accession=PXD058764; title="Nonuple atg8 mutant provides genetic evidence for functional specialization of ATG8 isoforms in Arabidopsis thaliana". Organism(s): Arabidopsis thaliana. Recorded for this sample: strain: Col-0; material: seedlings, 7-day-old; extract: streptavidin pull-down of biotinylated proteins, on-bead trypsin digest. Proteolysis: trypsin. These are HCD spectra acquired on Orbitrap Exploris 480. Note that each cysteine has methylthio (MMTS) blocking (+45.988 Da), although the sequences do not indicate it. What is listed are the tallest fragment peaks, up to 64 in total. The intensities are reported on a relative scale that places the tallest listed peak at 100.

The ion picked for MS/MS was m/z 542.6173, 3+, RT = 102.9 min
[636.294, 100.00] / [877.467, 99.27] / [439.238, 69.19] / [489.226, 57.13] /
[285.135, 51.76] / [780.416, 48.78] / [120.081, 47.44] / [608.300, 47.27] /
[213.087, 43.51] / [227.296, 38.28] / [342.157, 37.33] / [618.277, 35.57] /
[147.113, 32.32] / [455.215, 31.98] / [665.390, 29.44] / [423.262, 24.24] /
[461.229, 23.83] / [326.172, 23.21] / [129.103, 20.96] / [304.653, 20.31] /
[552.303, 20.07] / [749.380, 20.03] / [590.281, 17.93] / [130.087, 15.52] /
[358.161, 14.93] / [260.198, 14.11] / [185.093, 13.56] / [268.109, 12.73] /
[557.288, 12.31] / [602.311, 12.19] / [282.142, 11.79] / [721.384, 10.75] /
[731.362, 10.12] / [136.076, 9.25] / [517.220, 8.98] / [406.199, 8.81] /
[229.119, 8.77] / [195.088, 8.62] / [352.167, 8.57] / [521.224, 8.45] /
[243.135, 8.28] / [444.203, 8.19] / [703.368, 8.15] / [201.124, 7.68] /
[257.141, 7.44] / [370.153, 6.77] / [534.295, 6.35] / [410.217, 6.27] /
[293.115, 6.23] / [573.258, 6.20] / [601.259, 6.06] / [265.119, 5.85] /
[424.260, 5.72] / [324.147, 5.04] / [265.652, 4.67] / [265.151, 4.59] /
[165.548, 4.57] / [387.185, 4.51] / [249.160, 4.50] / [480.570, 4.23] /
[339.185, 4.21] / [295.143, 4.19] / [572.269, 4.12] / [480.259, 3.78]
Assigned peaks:
| m/z | ion |
|---|---|
| 120.081 | Imm-F |
| 129.103 | y1-H2O |
| 130.087 | y1-NH3 |
| 136.076 | Imm-Y |
| 147.113 | y1 |
| 185.093 | internal PD-CO |
| 195.088 | internal HG |
| 201.124 | internal DI-CO |
| 213.087 | internal PD |
| 229.119 | internal DI |
| 243.135 | internal IE |
| 257.141 | a2 |
| 260.198 | y2 |
| 265.119 | internal EY-CO |
| 285.135 | b2 |
| 293.115 | internal EY |
| 295.143 | internal FF |
| 324.147 | b3-H2O |
| 326.172 | internal IPD |
| 342.157 | b3 |
| 352.167 | internal GFF |
| 358.161 | internal DIE |
| 406.199 | internal IEY |
| 423.262 | y3 |
| 439.238 | y7++ |
| 455.215 | internal PDIE |
| 461.229 | a4 |
| 489.226 | b4 |
| 521.224 | internal DIEY |
| 534.295 | y4-H2O |
| 552.303 | y4 |
| 608.300 | a5 |
| 618.277 | internal PDIEY |
| 636.294 | b5 |
| 665.390 | y5 |
| 721.384 | a6 |
| 731.362 | b6-H2O |
| 749.380 | b6 |
| 780.416 | y6 |
| 877.467 | y7 |
First choice: FHGFFIPDIEYLK, probability 0.99
Modifications: none
Chemical formula: C82H112N16O19
Cleavages seen: 11 of 12
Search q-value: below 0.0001